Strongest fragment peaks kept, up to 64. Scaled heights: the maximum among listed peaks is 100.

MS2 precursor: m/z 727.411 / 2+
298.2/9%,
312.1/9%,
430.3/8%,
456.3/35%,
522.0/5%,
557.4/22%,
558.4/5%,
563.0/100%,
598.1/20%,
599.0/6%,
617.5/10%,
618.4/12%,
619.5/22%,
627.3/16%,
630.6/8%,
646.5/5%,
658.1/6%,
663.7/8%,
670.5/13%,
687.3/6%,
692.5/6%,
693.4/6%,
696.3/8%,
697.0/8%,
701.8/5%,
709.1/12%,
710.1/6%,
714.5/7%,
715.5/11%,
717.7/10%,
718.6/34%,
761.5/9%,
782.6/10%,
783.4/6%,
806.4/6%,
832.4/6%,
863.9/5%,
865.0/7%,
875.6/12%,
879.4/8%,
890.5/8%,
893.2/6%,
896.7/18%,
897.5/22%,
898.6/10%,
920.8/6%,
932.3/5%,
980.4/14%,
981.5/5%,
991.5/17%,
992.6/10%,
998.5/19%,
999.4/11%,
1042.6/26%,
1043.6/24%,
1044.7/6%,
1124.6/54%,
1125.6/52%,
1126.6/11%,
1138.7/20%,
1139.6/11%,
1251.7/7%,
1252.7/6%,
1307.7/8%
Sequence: DTLPEDLLTPVLK (confidence 0.99)
Formula: C66H112N14O22 | Backbone bonds with an ion: 7 of 12 | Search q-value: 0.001 | Protein: acetyl-CoA C-acyltransferase (KP509_02G094100, A0A8T2VFQ9) | Protein positions: 47-59 | Neutral mass: 1452.807 Da
Ions assigned:
563.0 → y10++
1124.6 → y10
456.3 → y4
718.6 → precursor-H2O++
619.5 → y11++
897.5 → b8
557.4 → y5
998.5 → b9
670.5 → y6
999.4 → b9 iso1
898.6 → y8
312.1 → b3-H2O
1307.7 → b12
879.4 → b8-H2O
558.4 → y5 iso1

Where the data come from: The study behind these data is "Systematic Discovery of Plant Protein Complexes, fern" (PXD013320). Species of origin: Ceratopteris richardii. Sample details: run type: fraction series; material: frond extract; extract: native extract, size exclusion chromatography. The proteins had been digested by trypsin. Mass spectrometer: Orbitrap Fusion. Fragment tolerance: 0.5 m/z.